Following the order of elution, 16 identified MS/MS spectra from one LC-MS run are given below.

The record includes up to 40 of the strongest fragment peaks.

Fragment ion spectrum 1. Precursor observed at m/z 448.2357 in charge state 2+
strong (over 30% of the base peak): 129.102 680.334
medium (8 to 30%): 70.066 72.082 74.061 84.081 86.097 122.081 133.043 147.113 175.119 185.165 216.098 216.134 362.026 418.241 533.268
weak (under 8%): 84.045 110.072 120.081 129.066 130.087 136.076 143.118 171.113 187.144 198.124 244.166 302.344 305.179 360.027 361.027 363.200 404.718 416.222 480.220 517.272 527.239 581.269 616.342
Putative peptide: SKFDATAR - almost certain
Labelled peaks:
74.061 T immonium
84.081 K-NH3 immonium
120.081 F immonium
175.119 y1
198.124 b2-H2O
216.134 b2
363.200 b3
404.718 y7^2
418.241 y4
533.268 y5
680.334 y6

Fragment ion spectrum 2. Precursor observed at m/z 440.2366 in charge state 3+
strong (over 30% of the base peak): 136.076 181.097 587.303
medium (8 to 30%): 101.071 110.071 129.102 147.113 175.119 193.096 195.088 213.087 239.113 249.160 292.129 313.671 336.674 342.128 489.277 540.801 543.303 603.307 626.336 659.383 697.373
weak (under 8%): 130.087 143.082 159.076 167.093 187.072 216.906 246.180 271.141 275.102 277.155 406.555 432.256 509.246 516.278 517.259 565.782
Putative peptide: THAAQIAHGVSAR - almost certain
Labelled peaks:
101.071 Q immonium
110.071 H immonium
175.119 y1
239.113 b2
271.141 AAQ internal
313.671 y6^2
406.555 y12^3
432.256 y4
489.277 y5
509.246 b5
540.801 y11^2
626.336 y6
697.373 y7

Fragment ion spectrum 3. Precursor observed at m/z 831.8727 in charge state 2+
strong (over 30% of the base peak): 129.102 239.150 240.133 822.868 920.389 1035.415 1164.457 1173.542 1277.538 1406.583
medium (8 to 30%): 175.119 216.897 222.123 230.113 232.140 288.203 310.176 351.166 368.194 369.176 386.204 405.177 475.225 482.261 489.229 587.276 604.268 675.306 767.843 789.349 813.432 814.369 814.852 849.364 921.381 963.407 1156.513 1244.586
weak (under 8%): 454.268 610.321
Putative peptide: QKEIEDMNAENEGR - almost certain
Labelled peaks:
175.119 y1
232.140 y2
239.150 b2-H2O
240.133 b2-NH3
368.194 b3-H2O
369.176 b3-NH3
386.204 b3
475.225 y4
482.261 b4-NH3
604.268 y5
610.321 b5-H2O
675.306 y6
767.843 y13^2
789.349 y7
822.868 prec-H2O^2
920.389 y8
1035.415 y9
1164.457 y10
1277.538 y11
1406.583 y12
Looks chimeric with: TSTQAPLNGNC[+57.0215]AANSR (2+, m/z 831.39): b5 489.229, y8 849.364, y9 963.407, y11 1173.542, y12 1244.586

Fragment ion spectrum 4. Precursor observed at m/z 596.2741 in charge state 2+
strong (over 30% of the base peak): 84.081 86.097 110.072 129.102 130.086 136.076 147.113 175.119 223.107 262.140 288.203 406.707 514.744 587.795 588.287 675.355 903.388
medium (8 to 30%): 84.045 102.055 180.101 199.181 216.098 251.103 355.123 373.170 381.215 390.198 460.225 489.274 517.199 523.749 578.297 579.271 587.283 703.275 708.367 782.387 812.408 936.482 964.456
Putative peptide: YSEHWVQDK - almost certain
Labelled peaks:
84.045 E-H2O immonium
84.081 K-NH3 immonium
102.055 E immonium
110.072 H immonium
129.102 y1-H2O
130.086 y1-NH3
136.076 Y immonium
147.113 y1
223.107 a2
251.103 b2
262.140 y2
373.170 y3-NH3
390.198 y3
406.707 y6^2
489.274 y4
514.744 y8^2
517.199 b4
675.355 y5
703.275 b5
812.408 y6

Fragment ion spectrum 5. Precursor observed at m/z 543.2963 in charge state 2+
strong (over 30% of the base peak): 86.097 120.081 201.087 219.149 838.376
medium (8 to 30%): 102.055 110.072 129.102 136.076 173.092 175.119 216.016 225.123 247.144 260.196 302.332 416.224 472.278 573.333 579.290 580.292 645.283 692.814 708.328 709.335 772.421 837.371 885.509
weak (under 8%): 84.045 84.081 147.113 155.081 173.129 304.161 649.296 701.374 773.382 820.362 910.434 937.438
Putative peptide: AEIAQTPDLK - almost certain
Labelled peaks:
84.045 E-H2O immonium
84.081 K-NH3 immonium
86.097 L/I immonium
102.055 E immonium
129.102 y1-H2O
147.113 y1
173.092 a2
201.087 b2
260.196 y2
472.278 y4
573.333 y5
701.374 y6
772.421 y7
885.509 y8
Looks chimeric with: FVEEYSGPR (2+, m/z 542.26): y1 175.119, b2 247.144, y4 416.224, y5 579.290, y6 708.328, y7 837.371

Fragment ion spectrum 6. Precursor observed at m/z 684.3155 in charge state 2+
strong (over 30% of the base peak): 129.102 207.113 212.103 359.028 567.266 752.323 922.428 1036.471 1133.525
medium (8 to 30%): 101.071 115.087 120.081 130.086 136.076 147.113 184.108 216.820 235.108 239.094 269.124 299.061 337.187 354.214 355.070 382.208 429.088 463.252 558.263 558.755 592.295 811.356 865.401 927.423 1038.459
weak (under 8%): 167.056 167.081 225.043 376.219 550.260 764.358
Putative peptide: SFPNGIC[+57.0215]ESTQK - almost certain
Labelled peaks:
101.071 Q immonium
120.081 F immonium
129.102 y1-H2O
130.086 y1-NH3
147.113 y1
184.108 PN-CO internal
207.113 a2
212.103 PN internal
235.108 b2
269.124 PNG internal
376.219 y3
382.208 PNGI internal
463.252 y4
558.263 y10-H2O^2
558.755 y10-NH3^2
567.266 y10^2
592.295 y5
752.323 y6
865.401 y7
922.428 y8
1036.471 y9
1133.525 y10

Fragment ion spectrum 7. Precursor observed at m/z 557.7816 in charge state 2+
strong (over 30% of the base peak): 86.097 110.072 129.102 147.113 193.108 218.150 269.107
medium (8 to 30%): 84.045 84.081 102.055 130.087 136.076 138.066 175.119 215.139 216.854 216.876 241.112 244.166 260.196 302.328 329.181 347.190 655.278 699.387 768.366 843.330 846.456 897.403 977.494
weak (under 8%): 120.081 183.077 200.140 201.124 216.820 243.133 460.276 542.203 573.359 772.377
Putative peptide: HMGTDLLEAK - almost certain
Labelled peaks:
84.045 E-H2O immonium
84.081 K-NH3 immonium
86.097 L/I immonium
102.055 E immonium
110.072 H immonium
129.102 y1-H2O
130.087 y1-NH3
147.113 y1
200.140 y2-H2O
201.124 y2-NH3
215.139 LE-CO internal
218.150 y2
241.112 a2
243.133 LE internal
269.107 b2
329.181 y3-H2O
347.190 y3
460.276 y4
542.203 b5
573.359 y5
655.278 b6
768.366 b7
846.456 y8
897.403 b8
977.494 y9

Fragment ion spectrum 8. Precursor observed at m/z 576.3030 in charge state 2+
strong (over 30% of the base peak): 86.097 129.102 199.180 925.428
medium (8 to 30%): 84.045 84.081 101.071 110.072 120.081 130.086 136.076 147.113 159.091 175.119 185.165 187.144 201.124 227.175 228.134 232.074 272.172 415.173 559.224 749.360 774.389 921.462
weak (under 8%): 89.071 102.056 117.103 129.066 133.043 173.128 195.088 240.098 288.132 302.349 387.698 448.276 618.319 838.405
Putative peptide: LISGSMDSTIK - highly likely
Labelled peaks:
84.081 K-NH3 immonium
86.097 L/I immonium
129.102 y1-H2O
130.086 y1-NH3
147.113 y1
173.128 IS-CO internal
199.180 a2
201.124 IS internal
227.175 b2
448.276 y4
925.428 y9

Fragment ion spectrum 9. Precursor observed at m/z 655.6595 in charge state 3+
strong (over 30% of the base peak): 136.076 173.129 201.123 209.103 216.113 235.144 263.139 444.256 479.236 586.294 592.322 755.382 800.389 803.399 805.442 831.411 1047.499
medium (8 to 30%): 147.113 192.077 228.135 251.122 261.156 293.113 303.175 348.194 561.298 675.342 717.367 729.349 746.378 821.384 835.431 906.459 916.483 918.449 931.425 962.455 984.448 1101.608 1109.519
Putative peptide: SRLDADAAMQAATMAAAATK - highly likely
Labelled peaks:
147.113 y1
263.139 b5-H2O^2
729.349 b7
746.378 y8-H2O
800.389 b8
835.431 y9
906.459 y10
931.425 b9

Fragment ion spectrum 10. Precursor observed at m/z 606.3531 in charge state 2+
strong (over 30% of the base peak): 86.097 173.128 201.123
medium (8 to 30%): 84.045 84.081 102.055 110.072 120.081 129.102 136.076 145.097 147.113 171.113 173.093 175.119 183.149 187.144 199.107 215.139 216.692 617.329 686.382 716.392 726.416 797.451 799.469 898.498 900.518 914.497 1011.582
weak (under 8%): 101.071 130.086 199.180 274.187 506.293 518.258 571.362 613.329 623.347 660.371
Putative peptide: TPITIDSLVPR - almost certain
Labelled peaks:
86.097 L/I immonium
171.113 a2
175.119 y1
199.107 b2
571.362 y5
623.347 b6-H2O
686.382 y6
799.469 y7
900.518 y8
Looks chimeric with: SILTALSHLEK (2+, m/z 606.35): y1 147.113, b2 201.123, y5 613.329, y6 726.416, y7 797.451, y8 898.498, y9 1011.582

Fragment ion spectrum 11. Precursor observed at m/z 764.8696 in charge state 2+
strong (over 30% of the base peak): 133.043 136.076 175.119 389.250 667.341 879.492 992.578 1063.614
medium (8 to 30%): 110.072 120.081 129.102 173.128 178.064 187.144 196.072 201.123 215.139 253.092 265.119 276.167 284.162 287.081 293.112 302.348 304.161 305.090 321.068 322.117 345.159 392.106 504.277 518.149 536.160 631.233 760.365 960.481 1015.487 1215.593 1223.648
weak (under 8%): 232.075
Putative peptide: GSC[+57.0215]C[+57.0215]ALLVYDITR picked at isotope +1 - highly likely
Labelled peaks:
133.043 C(cam) immonium
136.076 Y immonium
175.119 y1
187.144 IT-CO internal
215.139 IT internal
232.075 C[+57.0215]A internal
276.167 y2
287.081 b3-H2O
305.090 b3
321.068 C[+57.0215]C[+57.0215] internal
345.159 C[+57.0215]AL internal
389.250 y3
392.106 C[+57.0215]C[+57.0215]A internal
504.277 y4
518.149 b5-H2O
536.160 b5
631.233 b6-H2O
667.341 y5
879.492 y7
992.578 y8
1063.614 y9
1223.648 y10

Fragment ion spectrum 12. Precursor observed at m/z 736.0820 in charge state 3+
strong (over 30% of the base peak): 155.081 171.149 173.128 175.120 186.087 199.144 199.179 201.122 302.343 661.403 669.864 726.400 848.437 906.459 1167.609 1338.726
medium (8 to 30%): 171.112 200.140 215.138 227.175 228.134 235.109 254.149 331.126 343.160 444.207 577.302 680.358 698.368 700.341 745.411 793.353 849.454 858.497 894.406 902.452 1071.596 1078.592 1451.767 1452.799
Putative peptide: VVTDNLILPYSAMKPYIIR - highly likely
Labelled peaks:
171.149 a2
175.120 y1
199.144 b2
331.126 TDN internal
343.160 DNL internal
444.207 TDNL internal
661.403 y5
669.864 y11^2
726.400 y12^2
1078.592 y9
1338.726 y11

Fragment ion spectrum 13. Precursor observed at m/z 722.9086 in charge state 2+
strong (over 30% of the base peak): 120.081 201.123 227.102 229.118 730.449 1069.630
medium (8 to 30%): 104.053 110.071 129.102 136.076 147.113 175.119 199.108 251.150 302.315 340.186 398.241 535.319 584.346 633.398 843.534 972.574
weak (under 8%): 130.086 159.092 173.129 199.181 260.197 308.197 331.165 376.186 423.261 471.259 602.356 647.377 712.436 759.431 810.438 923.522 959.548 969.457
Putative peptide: DLFPELPPIYLK - almost certain
Labelled peaks:
120.081 F immonium
129.102 y1-H2O
130.086 y1-NH3
136.076 Y immonium
147.113 y1
199.108 PE-CO internal
201.123 a2
227.102 PE internal
229.118 b2
260.197 y2
308.197 LPP internal
340.186 PEL internal
376.186 b3
423.261 y3
471.259 PPIY internal
535.319 y9^2
584.346 PPIYL internal
633.398 y5
647.377 PELPPI internal
730.449 y6
843.534 y7
972.574 y8
1069.630 y9

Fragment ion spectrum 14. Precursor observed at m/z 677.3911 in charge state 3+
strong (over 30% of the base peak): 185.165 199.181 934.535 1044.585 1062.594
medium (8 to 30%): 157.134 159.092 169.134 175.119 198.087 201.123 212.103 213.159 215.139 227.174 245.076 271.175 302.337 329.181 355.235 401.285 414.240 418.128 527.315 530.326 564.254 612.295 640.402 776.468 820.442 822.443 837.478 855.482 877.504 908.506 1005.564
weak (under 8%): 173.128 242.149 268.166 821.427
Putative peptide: LLQTAINTLGAGTVFEILR - almost certain
Labelled peaks:
173.128 TV-CO internal
175.119 y1
199.181 a2
201.123 TV internal
215.139 TL internal
227.174 b2
242.149 LQ internal
271.175 y2-NH3
329.181 INT internal
355.235 b3
401.285 y3
527.315 b5
530.326 y4
640.402 b6
776.468 y6
837.478 b8-H2O
855.482 b8
877.504 y7
934.535 y8
1005.564 y9
1044.585 y10-H2O
1062.594 y10

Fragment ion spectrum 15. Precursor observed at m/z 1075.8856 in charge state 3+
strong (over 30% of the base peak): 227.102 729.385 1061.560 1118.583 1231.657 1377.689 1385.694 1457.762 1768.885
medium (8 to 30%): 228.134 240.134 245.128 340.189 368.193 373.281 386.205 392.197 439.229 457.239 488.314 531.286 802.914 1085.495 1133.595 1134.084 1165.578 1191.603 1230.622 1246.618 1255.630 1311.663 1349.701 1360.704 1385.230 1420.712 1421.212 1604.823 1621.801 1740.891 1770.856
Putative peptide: ASVQAFLQDNRFPFFPELGPSNFQDLLK - almost certain
Labelled peaks:
227.102 PE internal
228.134 VQ internal
240.134 b3-H2O
245.128 FP internal
340.189 PEL internal
368.193 b4-H2O
373.281 y3
386.205 b4
392.197 FPF internal
439.229 b5-H2O
457.239 b5
488.314 y4
531.286 y9^2
729.385 y13^2
802.914 y14^2
1061.560 y9
1118.583 y10
1133.595 y19^2
1230.622 b11
1231.657 y11
1246.618 y21-NH3^2
1311.663 y22^2
1349.701 a12
1360.704 y12
1377.689 b12
1385.230 y23^2
1420.712 y24^2
1421.212 y24^2 13C
1457.762 y13
1604.823 y14
1621.801 b14
1740.891 a15
1768.885 b15

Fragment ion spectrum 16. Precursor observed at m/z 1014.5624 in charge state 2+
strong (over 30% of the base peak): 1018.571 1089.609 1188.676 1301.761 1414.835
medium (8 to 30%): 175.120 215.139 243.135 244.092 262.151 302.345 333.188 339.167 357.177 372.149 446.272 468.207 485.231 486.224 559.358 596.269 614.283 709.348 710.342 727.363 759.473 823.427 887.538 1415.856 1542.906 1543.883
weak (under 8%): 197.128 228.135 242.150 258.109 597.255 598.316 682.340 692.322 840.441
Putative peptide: ELNEQLIVAMQSIILASR - almost certain
Labelled peaks:
175.120 y1
215.139 a2
228.135 LN internal
242.150 QL internal
243.135 b2
244.092 NE internal
258.109 EQ internal
262.151 y2
333.188 y3
339.167 b3-H2O
357.177 b3
372.149 NEQ internal
446.272 y4
468.207 b4-H2O
486.224 b4
559.358 y5
596.269 b5-H2O
597.255 b5-NH3
614.283 b5
709.348 b6-H2O
710.342 b6-NH3
727.363 b6
759.473 y7
823.427 b7-NH3
840.441 b7
887.538 y8
1018.571 y9
1089.609 y10
1188.676 y11
1301.761 y12
1414.835 y13
1542.906 y14

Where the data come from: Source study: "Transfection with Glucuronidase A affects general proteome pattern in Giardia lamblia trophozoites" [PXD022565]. Sample origin: Giardia duodenalis assemblage B. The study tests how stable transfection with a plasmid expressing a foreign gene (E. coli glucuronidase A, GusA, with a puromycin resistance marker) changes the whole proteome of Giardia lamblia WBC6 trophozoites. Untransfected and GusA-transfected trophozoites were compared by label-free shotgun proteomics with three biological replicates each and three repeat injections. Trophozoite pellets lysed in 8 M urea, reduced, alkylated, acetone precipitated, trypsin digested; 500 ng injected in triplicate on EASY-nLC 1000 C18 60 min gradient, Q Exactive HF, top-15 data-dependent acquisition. Conditions of this sample: strain: WBC6; material: trophozoites; genotype: wild type (untransfected); medium: modified TYI-S-33. Digestion enzyme: trypsin. Instrument: Q Exactive HF (fragmentation by HCD).